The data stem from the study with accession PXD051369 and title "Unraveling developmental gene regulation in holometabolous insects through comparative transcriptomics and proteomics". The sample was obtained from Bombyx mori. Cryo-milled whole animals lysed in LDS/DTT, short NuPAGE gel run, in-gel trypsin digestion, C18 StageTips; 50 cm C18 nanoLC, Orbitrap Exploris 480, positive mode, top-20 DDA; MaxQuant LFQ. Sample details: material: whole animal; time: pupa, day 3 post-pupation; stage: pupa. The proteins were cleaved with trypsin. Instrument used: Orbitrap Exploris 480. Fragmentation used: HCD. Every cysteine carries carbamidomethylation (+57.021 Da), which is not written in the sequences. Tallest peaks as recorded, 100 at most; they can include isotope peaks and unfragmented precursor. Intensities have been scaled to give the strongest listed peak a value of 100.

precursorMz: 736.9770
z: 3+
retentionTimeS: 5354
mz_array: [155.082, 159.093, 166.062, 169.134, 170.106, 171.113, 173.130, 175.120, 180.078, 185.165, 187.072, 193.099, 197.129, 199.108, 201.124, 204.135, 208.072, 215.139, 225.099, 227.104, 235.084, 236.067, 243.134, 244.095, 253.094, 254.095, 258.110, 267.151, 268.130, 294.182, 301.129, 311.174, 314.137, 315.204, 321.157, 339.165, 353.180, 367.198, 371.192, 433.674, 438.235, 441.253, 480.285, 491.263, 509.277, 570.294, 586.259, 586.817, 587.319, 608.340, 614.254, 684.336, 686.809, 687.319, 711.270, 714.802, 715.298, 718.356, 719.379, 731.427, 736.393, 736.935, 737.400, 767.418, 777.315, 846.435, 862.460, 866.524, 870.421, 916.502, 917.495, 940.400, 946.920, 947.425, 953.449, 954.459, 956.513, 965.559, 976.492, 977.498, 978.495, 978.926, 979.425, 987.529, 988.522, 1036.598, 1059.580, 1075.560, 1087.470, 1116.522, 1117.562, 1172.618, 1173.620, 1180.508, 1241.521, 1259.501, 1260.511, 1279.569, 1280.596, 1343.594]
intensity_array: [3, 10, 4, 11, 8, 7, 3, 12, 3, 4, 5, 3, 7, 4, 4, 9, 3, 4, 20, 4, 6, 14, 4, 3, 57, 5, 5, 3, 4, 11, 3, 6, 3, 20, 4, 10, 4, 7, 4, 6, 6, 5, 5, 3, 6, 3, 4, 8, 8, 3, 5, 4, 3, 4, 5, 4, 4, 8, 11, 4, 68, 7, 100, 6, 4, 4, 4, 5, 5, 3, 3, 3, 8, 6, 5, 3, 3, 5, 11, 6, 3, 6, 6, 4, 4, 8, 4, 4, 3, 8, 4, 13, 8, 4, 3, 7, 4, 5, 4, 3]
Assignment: DHPESYHYYM[Oxidation]WNEFFK, 0.99
PTMs: oxidation on M10
Elemental formula: C105H129N23O29S
Precursor mass error: +2.0 ppm
Share of listed intensity explained: 25%
Cleavages seen: 8 of 15
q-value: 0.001
Fragment ions: y2 (294.182) | y3 (441.253) | y4 (570.294) | y5 (684.336) | y6 (870.421) | y8 (1180.508) | y9 (1343.594) | y14(2+) (978.926) | b2 (253.094) | b7(2+) (433.674) | y7-CH4SO (953.449) | y8-CH4SO (1116.522) | y14-CH4SO(2+) (946.920) | b2-H2O (235.084) | b6-H2O (711.270) | a2 (225.099) | int PES (314.137) | int PESYH (614.254) | W immonium (159.093) | b2 iso1 (254.095) | y14-CH4SO(2+) iso1 (947.425) | y7-CH4SO iso1 (954.459) | y14(2+) iso1 (979.425)